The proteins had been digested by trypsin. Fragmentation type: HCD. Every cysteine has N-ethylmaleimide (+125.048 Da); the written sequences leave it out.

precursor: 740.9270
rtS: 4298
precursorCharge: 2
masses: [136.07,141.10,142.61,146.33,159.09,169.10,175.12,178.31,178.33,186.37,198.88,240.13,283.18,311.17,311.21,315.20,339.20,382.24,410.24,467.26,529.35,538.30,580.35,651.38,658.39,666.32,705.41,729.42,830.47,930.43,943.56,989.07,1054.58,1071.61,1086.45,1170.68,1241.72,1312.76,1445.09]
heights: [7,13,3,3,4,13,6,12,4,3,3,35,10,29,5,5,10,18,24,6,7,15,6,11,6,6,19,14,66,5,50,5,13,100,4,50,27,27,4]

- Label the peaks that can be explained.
  y1 +R: 175.12
y4 +QLL: 529.35
y5 +E: 658.39
y6 +A: 729.42
y7 +T: 830.47
y8 +I: 943.56
y9 +Q: 1071.61
y10 +V: 1170.68
y11 +A: 1241.72
y12 +A: 1312.76
y13^2+ +P: 705.41
b2 +AP: 169.10
b3 +A: 240.13
b4 +A: 311.17
b5 +V: 410.24
b6 +Q: 538.30
b7 +I: 651.38
y9-NH3: 1054.58
a2: 141.10
a4: 283.18
a5: 382.24
int. PAAV: 339.20
int. PAAVQ: 467.26
int. PAAVQI: 580.35

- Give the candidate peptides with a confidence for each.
  APAAVQITAEQLLR
How sure: 0.99

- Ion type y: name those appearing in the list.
  y1, y4, y5, y6, y7, y8, y9, y10, y11, y12 and y13.

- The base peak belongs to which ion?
  The ion y9 accounts for m/z 1071.61: the last 9 residues (QITAEQLLR), charge 1+.

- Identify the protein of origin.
  Pre-mRNA-splicing factor CLF1 (Rt10032_c03g1578, A0A511KB38, Rhodotorula toruloides), residues 13 to 26 (other genes whose proteins hold it: 3).

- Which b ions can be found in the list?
  b2, b3, b4, b5, b6 and b7.